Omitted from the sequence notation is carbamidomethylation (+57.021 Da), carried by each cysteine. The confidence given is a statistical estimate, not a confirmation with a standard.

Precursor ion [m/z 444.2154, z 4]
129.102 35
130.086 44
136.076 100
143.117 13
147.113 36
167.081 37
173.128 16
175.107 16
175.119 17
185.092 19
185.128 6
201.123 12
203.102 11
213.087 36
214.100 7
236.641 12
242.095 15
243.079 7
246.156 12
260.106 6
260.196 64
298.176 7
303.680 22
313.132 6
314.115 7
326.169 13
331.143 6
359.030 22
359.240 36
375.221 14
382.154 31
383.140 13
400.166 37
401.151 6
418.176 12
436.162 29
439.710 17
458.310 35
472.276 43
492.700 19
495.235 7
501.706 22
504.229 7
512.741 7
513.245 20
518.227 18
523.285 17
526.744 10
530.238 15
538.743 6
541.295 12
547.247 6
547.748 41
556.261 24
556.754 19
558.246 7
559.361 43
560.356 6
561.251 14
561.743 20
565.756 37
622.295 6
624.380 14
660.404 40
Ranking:
* QMASILAVAESYPDLK and a calcium ion in place of two protons (+37.947 Da), position not fixed by the fragments (confidence 0.90)
Measured neutral mass: 1772.832 Da
Peaks accounted for: 129.102 [y1-H2O], 130.086 [y1-NH3], 136.076 [Y immonium], 147.113 [y1], 173.128 [int SI-CO], 185.092 [int PD-CO], 185.128 [int LA], 201.123 [int SI], 213.087 [int PD], 236.641 [y4++], 242.095 [b2-H2O], 243.079 [b2-NH3], 260.106 [b2], 260.196 [y2], 313.132 [b3-H2O], 314.115 [b3-NH3], 326.169 [int PDL], 331.143 [b3], 375.221 [y3], 400.166 [b4-H2O], 401.151 [b4-NH3], 418.176 [b4], 439.710 [prec-H2O++++], 472.276 [y4], 513.245 [b5-H2O], 530.238 [y9++], 556.754 [y10-H2O++], 565.756 [y10++], 622.295 [y11++]

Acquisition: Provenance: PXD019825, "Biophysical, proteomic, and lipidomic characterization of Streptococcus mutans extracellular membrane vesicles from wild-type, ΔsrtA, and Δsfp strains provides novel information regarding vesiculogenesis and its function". The sample is from Streptococcus mutans serotype C. The protease here was trypsin. Acquired on Q Exactive HF.